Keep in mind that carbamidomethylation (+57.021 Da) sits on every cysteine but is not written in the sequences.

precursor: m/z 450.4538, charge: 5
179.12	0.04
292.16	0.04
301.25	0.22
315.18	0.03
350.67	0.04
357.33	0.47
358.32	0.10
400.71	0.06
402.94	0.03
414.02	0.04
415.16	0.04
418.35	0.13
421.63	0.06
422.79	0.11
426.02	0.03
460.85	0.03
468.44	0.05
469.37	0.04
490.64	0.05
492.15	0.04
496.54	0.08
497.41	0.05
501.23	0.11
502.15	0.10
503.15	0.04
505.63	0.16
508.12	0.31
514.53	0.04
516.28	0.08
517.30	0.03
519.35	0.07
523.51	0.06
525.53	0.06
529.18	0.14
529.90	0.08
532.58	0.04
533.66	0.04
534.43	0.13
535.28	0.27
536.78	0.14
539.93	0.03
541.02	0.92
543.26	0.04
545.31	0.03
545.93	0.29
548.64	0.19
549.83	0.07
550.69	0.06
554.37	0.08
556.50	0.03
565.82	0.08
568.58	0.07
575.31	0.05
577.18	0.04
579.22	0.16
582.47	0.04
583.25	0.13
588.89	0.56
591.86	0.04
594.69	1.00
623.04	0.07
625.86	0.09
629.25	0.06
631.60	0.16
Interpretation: DDREIVVQKARPVQEQPIK - 99%
Mods: none; Formula: C97H166N30O31; Mass error: -0.4 ppm; Intensity explained: 39%; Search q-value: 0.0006; Source protein: Single-stranded TG1-3 DNA-binding protein (tcg1, Q9HEQ9); Location: 116-134; Species: Schizosaccharomyces pombe; Measured neutral mass: 2247.233 Da; Order not shown by the fragments: D1-E4, V7-K9, A10-Q14, P17-K19
Fragment matches: y3 (357.33) | y3 M+1 (358.32) | y13+++ (508.12) | b4 (516.28) | b4 M+1 (517.30) | y14+++ (541.02) | b14+++ (545.93) | y10++ (583.25) | b15+++ (588.89) | b5 (629.25) | b16+++ (631.60)

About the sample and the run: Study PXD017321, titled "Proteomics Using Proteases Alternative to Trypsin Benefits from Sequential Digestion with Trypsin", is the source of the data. Sample from Schizosaccharomyces pombe OY26. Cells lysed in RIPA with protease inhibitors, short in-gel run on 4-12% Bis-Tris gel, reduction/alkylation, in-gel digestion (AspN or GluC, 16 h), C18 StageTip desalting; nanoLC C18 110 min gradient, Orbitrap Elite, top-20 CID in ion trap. Conditions of this sample: strain: oy26; material: whole cell lysate; extract: in-gel digest with AspN. Protease for the digest: Asp-N. MS/MS on LTQ Orbitrap Elite, fragmentation by CID. Fragment m/z values are accurate only to about 0.5.